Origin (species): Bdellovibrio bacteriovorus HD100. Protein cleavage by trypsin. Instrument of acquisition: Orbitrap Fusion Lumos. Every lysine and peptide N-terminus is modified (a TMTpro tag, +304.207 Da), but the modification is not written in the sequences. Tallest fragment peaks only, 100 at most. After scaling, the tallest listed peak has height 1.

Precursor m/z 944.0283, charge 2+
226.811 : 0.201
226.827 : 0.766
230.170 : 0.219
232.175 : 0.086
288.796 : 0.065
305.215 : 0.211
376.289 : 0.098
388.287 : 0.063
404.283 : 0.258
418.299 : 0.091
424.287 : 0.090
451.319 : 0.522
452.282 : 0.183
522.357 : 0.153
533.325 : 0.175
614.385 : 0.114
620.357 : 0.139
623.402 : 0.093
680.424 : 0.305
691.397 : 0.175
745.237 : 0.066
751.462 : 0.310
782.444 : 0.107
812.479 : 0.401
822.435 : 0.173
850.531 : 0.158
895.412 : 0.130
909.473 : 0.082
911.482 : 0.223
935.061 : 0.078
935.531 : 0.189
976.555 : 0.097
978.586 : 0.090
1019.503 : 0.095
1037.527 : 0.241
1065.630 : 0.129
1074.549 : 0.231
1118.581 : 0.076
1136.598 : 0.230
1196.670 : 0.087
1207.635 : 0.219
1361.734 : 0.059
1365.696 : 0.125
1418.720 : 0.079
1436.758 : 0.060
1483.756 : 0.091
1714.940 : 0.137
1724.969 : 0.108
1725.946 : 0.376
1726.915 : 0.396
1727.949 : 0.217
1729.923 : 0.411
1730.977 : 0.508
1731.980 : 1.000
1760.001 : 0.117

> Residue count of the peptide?
Peptide length = 13 residues.

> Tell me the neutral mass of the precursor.
It comes to 1886.042 Da, via (m/z − 1.00728) × 2.

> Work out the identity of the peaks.
451.32: y1
751.46: y5
680.42: y4
404.28: b1
1037.53: b7
1136.60: b8
1207.64: b9
305.22: intact tag
935.53: precursor-NH3^2
533.33: b2
691.40: b4
822.44: b5
850.53: y6
522.36: y2
620.36: b3
1065.63: y8
1365.70: b11
376.29: a1
1019.50: b7-H2O
623.40: y3
1483.76: y12
978.59: y7
1196.67: y9
909.47: b6
1418.72: b12-H2O
1118.58: b8-H2O
1436.76: b12

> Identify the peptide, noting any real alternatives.
VESAMSQVAGTAK
Confidence in the match: 0.99

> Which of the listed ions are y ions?
y1, y2, y3, y4, y5, y6, y7, y8, y9 and y12.